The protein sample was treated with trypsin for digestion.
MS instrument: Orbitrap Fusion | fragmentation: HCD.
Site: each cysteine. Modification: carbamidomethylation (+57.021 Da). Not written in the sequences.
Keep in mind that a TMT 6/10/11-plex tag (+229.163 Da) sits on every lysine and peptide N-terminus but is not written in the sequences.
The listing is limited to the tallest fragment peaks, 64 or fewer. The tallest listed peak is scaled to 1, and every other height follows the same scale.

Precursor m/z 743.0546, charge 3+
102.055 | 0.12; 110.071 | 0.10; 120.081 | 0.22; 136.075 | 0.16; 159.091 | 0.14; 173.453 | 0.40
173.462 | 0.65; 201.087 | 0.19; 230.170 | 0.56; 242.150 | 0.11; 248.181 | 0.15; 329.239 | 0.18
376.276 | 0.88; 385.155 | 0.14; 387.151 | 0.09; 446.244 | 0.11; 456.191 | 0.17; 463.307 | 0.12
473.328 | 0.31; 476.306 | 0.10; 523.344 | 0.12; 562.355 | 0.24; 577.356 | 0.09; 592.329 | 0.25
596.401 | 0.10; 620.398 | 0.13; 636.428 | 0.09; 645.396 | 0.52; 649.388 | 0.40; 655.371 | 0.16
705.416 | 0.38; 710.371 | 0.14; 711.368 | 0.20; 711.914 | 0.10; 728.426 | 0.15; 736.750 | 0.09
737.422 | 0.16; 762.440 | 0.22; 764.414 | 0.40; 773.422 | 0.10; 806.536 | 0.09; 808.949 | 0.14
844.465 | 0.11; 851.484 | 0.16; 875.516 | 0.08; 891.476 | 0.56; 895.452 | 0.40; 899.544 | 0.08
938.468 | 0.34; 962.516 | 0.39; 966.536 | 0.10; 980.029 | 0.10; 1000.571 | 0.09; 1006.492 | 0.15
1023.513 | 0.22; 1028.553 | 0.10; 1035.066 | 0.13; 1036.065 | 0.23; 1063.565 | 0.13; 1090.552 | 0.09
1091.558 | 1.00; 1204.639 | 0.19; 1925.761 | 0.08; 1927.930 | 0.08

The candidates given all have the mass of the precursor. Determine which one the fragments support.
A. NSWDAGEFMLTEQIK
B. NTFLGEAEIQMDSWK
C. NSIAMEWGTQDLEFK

Answer: B (NTFLGEAEIQMDSWK). Match counts for b and y ions: 1 for A, 13 for B and 2 for C.

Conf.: 99%
What each peak is:
* 102.055 = immonium E
* 120.081 = immonium F
* 159.091 = immonium W
* 201.087 = int. EA
* 230.170 = cleaved tag
* 242.150 = int. IQ
* 376.276 = y1
* 387.151 = int. GEAE
* 562.355 = y2
* 592.329 = b3
* 649.388 = y3
* 705.416 = b4
* 762.440 = b5
* 764.414 = y4
* 891.476 = b6
* 895.452 = y5
* 962.516 = b7
* 1006.492 = y6-NH3
* 1023.513 = y6
* 1063.565 = a8
* 1091.558 = b8
* 1204.639 = b9